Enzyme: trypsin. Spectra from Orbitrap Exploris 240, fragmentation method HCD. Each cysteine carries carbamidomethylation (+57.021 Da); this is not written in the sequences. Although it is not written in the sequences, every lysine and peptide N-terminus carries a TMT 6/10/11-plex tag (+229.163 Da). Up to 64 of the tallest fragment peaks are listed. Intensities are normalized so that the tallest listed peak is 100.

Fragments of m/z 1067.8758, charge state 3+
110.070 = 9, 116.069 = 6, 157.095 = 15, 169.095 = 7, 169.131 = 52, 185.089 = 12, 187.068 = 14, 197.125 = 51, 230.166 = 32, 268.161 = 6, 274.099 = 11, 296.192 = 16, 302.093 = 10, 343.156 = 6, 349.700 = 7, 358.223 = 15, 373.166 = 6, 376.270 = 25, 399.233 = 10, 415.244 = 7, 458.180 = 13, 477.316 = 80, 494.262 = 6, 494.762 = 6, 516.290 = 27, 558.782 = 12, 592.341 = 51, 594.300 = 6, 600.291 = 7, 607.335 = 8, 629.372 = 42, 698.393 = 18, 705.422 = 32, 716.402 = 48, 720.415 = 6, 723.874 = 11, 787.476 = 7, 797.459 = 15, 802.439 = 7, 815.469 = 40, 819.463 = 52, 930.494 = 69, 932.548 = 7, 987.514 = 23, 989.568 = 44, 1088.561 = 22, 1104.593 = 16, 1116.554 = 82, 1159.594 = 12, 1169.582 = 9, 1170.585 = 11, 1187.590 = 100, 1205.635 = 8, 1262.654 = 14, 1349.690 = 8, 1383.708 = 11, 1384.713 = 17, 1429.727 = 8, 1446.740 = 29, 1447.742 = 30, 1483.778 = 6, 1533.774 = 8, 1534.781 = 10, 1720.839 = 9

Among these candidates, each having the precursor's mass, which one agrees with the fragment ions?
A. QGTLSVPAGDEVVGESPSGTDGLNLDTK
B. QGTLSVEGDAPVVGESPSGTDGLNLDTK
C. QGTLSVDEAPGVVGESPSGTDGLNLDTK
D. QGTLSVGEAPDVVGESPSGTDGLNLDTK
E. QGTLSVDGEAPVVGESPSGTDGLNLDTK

Best fit: E
b and y ions matched: 21 for A, 23 for B, 22 for C, 21 for D and 25 for E.

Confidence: 99%
Matched peaks: 1187.590 [b10+], 1116.554 [b9+], 477.316 [y2+], 930.494 [b7+], 819.463 [y5+], 169.131 [int PV-CO], 592.341 [y3+], 197.125 [int PV], 716.402 [b5+], 989.568 [y7+], 629.372 [b4+], 815.469 [b6+], 705.422 [y4+], 230.166 [whole tag], 1447.742 [y12+ isotope], 1446.740 [y12+], 516.290 [b3+], 376.270 [y1+], 987.514 [b8+], 1088.561 [a9+], 698.393 [b5-H2O+], 1384.713 [b12+ isotope], 1104.593 [y8+], 296.192 [int PVV], 358.223 [b1+], 797.459 [b6-H2O+], 157.095 [int VG], 187.068 [int GE], 1262.654 [y10+], 458.180 [int PSGTD], 1159.594 [a10+], 185.089 [int SP], 1170.585 [b10-H2O+ isotope], 1383.708 [b12+], 274.099 [int GES], 723.874 [y12++], 302.093 [int DGE], 1534.781 [y13+ isotope], 1169.582 [b10-H2O+], 1349.690 [y11+], 1533.774 [y13+], 1205.635 [y9+], 169.095 [int AP], 932.548 [y6+], 787.476 [a6+], 415.244 [b2+], 802.439 [y5-NH3+], 343.156 [int NLD], 268.161 [int APV], 373.166 [int VGES]